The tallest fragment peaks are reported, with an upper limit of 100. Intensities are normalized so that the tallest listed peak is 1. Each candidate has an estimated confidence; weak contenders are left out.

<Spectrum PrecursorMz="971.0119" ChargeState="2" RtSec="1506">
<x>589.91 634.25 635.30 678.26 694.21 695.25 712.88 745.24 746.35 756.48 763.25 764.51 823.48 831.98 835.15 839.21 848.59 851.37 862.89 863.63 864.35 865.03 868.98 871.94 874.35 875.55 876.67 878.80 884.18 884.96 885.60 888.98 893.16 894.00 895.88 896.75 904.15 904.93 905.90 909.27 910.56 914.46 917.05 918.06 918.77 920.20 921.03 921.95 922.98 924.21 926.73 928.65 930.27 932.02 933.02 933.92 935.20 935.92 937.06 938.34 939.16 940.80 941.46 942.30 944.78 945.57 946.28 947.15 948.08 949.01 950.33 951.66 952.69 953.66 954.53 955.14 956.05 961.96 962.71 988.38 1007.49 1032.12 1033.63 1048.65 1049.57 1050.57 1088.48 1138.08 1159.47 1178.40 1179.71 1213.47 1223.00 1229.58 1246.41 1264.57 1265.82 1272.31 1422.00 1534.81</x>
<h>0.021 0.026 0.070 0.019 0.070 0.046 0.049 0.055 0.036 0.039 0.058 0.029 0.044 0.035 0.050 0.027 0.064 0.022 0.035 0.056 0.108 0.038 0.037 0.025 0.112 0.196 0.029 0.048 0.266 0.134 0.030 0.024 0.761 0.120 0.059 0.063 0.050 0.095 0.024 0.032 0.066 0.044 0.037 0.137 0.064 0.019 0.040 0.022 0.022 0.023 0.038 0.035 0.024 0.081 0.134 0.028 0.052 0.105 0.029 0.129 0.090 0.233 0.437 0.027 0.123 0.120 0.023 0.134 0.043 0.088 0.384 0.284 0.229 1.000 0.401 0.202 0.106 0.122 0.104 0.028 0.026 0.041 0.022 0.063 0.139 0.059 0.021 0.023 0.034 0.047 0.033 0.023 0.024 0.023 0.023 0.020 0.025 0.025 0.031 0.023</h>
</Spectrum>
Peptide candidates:
1. RGPPLRSEREEVSSWR | confident, 99%
Modified residues: none; Error: +6.0 ppm; Explained intensity: 20%; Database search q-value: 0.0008; Protein match: Eukaryotic translation initiation factor 3 subunit A (EIF3A, Q14152); Protein's organism: Homo sapiens; Residues whose order the peaks leave open: P3-R6, V12-R16
Ion assignments: 893.16 y15++, 884.18 b15++ or y15-H2O++, 1049.57 b9, 961.96 parent-H2O++, 874.35 y7-H2O, 864.35 y14++, 1048.65 y8, 1050.57 b9 13C, 763.25 y6, 1159.47 y9-H2O, 764.51 b7, 634.25 y5, 1264.57 y10

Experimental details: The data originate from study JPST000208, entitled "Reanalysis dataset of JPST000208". Species sampled: Homo sapiens. The sample: material: cultured cells; health: colorectal cancer; mixed cell lines: SW480 (non-metastatic) and SW620 (metastatic). Proteins were cut into peptides with trypsin. These spectra were measured on LTQ Orbitrap Velos. Fragment m/z values are accurate only to about 0.5.